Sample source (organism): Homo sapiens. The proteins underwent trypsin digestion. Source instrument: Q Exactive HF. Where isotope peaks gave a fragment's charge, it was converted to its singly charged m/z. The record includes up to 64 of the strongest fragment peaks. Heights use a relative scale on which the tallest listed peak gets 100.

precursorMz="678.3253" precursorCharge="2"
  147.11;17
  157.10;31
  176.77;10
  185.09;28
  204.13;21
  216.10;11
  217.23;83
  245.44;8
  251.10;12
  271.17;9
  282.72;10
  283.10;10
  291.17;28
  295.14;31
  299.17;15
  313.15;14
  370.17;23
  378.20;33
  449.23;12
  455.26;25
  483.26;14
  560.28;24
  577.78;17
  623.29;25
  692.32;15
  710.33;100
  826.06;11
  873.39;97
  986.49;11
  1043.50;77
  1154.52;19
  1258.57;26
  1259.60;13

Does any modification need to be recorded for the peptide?
No, none to report.

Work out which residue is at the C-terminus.
K, lysine.

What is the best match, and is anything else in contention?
{"PSQGLYSSSASSGK": 0.99}

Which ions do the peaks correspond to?
y1 147.11
a2 157.10
b2 185.09
y2 204.13
SQ internal 216.10
YS internal 251.10
y3 291.17
b3-H2O 295.14
QGL internal 299.17
b3 313.15
b4 370.17
y4 378.20
y5 449.23
a5 455.26
b5 483.26
y7 623.29
y8-H2O 692.32
y8 710.33
y9 873.39
y11 1043.50
y12-NH3 1154.52

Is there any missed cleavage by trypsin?
None.